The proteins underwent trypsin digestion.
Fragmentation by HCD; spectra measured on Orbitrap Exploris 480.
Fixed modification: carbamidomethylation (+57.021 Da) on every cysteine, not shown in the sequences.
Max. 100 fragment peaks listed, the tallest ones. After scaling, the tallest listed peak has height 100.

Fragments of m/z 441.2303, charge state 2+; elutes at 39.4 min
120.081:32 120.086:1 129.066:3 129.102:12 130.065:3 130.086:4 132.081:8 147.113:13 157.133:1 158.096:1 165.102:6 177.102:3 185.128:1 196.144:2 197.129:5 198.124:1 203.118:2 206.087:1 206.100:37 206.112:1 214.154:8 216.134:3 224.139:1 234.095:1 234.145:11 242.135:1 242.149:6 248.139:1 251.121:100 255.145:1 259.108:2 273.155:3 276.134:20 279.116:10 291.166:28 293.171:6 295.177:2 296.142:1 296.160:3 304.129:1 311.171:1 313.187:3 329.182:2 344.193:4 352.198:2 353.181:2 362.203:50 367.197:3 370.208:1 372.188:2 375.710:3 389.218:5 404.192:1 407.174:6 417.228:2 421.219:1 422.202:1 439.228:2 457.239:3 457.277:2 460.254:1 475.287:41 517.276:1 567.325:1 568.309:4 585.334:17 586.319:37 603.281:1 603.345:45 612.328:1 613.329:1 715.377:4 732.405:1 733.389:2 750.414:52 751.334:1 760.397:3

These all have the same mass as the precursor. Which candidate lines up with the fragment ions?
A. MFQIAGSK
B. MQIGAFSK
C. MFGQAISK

A
Totals of matched b and y ions: 10 for A, 5 for B and 6 for C.

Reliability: 99%
Peak labels:
120.081  F immonium
129.066  int(AG)
129.102  y1-H2O
130.086  y1-NH3
147.113  y1
157.133  int(IA-CO)
185.128  int(IA)
214.154  int(QI-CO)
216.134  y2-H2O
234.145  y2
242.149  int(QI)
248.139  int(FQ-CO)
251.121  a2
273.155  y3-H2O
276.134  int(FQ)
279.116  b2
291.166  y3
293.171  y6-H2O 2+
313.187  int(QIA)
329.182  int(IAGS)
344.193  y4-H2O
362.203  y4
367.197  y7-NH3 2+
370.208  int(QIAG)
375.710  y7 2+
389.218  int(FQI)
407.174  b3
457.277  y5-H2O
460.254  int(FQIA)
475.287  y5
585.334  y6-H2O
586.319  y6-NH3
603.345  y6
732.405  y7-H2O
733.389  y7-NH3
750.414  y7